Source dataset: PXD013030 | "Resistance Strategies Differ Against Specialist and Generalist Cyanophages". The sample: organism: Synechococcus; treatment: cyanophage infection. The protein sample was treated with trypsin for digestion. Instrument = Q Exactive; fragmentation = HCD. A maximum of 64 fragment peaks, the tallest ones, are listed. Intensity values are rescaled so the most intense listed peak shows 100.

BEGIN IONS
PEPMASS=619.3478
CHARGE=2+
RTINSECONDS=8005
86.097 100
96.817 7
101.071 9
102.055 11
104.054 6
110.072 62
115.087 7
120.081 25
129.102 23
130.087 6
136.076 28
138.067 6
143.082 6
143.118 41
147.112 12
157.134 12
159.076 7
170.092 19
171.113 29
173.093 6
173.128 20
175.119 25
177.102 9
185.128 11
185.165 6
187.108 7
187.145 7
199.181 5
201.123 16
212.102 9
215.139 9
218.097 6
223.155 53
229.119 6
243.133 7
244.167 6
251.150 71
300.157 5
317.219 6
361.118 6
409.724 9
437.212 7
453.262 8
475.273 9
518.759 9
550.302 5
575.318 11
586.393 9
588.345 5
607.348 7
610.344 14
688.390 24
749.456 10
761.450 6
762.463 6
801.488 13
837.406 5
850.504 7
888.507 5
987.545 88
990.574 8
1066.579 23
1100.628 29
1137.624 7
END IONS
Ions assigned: 175.119: y(1) +R | 575.318: y(5) | 688.390: y(6) +L | 801.488: y(7) +L | 987.545: y(9) +GE | 1100.628: y(10) +L | 251.150: b(2) +HL | 437.212: b(4) +GE | 550.302: b(5) +L | 223.155: a(2) | 610.344: parent-H2O^2 | 143.118: LG-CO internal | 157.134: LA-CO internal | 171.113: LG internal | 173.128: LS-CO internal | 185.128: LA internal | 201.123: LS internal | 215.139: EL-CO internal | 243.133: EL internal | 300.157: LGE internal | 86.097: Imm-L/I | 102.055: Imm-E | 110.072: Imm-H
Possible sequences:
  HLGELLALSER 0.99
Mods: none
Mass error: -1.3 ppm
Backbone bonds with an ion: 6 of 10
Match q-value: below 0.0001
Measured neutral mass: 1236.681 Da
Residues whose order the peaks leave open: G3-E4, A7-E10